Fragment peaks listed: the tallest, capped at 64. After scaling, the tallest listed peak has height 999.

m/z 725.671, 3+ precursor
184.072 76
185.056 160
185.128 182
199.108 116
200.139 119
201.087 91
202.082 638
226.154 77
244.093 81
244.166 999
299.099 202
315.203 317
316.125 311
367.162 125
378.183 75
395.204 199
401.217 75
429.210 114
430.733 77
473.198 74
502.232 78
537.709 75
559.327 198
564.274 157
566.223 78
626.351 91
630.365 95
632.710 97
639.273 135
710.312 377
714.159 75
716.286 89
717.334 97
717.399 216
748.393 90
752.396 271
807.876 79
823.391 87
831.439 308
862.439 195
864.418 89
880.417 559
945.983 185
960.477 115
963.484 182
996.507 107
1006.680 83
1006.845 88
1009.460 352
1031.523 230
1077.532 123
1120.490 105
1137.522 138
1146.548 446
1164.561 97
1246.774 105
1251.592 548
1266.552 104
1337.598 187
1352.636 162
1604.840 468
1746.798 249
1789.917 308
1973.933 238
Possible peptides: {"SNNLDQDNKDAENSAMLAPK": "99%"}
Chemical formula: C87H143N27O36S
Cleavages seen: 12 of 19
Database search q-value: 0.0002
Protein: Vacuolar protein sorting-associated protein 52 (VPS52, P39904)
Matched peaks: 244.166 = y2 | 315.203 = y3 | 559.327 = y5 | 630.365 = y6 | 717.399 = y7 | 831.439 = y8 | 960.477 = y9 | 1031.523 = y10 | 1146.548 = y11 | 1746.798 = y16 | 1973.933 = y18 | 202.082 = b2 | 316.125 = b3 | 429.210 = b4 | 226.154 = y2-H2O | 807.876 = y15-NH3 2+ | 184.072 = b2-H2O | 185.056 = b2-NH3 | 299.099 = b3-NH3 | 401.217 = a4 | 185.128 = internal-LA | 201.087 = internal-AE | 244.093 = internal-DQ | 473.198 = internal-DNKD

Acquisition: Source species: Saccharomyces cerevisiae. Experimental condition: material: affinity pull-down eluate. Digest: trypsin. Run on Orbitrap Fusion Lumos. The peak lists were processed by MaxQuant, which moves fragments of known charge to their 1+ m/z.